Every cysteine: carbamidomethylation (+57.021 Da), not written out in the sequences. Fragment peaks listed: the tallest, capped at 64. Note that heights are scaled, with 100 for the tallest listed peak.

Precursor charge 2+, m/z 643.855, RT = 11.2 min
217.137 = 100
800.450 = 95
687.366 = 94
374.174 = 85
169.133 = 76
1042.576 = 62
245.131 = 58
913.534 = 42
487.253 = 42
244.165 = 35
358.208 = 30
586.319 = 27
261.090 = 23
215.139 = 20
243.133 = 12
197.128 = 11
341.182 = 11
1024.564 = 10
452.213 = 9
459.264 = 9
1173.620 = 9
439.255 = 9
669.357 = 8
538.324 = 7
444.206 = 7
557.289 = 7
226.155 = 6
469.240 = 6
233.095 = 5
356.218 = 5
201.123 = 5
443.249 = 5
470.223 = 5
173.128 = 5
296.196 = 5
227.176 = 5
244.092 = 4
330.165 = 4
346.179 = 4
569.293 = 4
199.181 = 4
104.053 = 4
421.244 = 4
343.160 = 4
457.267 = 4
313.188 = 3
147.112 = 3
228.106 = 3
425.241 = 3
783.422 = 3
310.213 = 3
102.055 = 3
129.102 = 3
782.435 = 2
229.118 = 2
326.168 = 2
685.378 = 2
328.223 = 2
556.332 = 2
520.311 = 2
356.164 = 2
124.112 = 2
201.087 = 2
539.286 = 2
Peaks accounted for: 147.112 = y1+; 244.165 = y2+; 358.208 = y3+; 586.319 = y5+; 687.366 = y6+; 913.534 = y8+; 457.267 = y8++; 1042.576 = y9+; 1173.620 = y10+; 245.131 = b2+; 374.174 = b3+; 487.253 = b4+; 800.450 = b7+; 129.102 = y1-H2O+; 226.155 = y2-H2O+; 341.182 = y3-NH3+; 469.240 = y4-H2O+; 470.223 = y4-NH3+; 569.293 = y5-NH3+; 669.357 = y6-H2O+; 783.422 = y7-NH3+; 1024.564 = y9-H2O+; 356.164 = b3-H2O+; 217.137 = a2+; 346.179 = a3+; 459.264 = a4+; 173.128 = internal TV-CO; 197.128 = internal IT-H2O; 199.181 = internal II-CO; 201.123 = internal TV; 215.139 = internal IT; 227.176 = internal II; 229.118 = internal VE; 233.095 = internal ME-CO; 243.133 = internal EI; 244.092 = internal EN; 261.090 = internal ME; 310.213 = internal IIT-H2O; 328.223 = internal IIT; 330.165 = internal TVE; 343.160 = internal VEN; 356.218 = internal EII; 443.249 = internal ITVE; 444.206 = internal TVEN; 102.055 = immonium E; 104.053 = immonium M
Top candidate: LMEIITVENPK
Match confidence: 99%
Share of listed intensity explained: 86% | Backbone bonds with an ion: 10 of 10 | Neutral mass: 1285.695 Da

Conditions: Protease: trypsin. Instrument: Orbitrap Fusion Lumos.